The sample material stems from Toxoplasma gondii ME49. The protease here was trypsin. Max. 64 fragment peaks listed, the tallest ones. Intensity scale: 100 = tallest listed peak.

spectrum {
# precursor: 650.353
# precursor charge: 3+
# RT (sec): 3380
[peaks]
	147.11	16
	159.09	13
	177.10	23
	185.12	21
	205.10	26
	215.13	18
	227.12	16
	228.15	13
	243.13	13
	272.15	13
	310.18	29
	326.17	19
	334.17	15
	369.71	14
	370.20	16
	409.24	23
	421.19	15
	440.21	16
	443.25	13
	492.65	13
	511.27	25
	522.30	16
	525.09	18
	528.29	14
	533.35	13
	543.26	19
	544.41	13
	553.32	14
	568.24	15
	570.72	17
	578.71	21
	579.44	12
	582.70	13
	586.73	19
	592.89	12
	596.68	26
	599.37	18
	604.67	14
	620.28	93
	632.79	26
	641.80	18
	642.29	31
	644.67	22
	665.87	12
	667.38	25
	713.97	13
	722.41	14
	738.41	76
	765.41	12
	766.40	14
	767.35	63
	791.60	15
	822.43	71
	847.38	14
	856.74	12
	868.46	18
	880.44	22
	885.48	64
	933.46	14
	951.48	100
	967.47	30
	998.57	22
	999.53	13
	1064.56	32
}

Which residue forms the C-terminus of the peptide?
Lysine, symbol K.

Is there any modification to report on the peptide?
No, there is none to report.

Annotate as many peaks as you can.
- 147.11: y1
- 310.18: y2
- 326.17: internal VPE
- 369.71: b7^2+
- 409.24: y3
- 440.21: internal PEVN
- 644.67: precursor-NH3^3+
- 667.38: b6
- 738.41: b7
- 765.41: y6
- 822.43: y7
- 868.46: b8-NH3
- 885.48: b8
- 933.46: y8-H2O
- 951.48: y8
- 998.57: b9
- 1064.56: y9

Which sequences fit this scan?
KVPEVNAFIEGNEIVYK
Confidence in the match: 0.99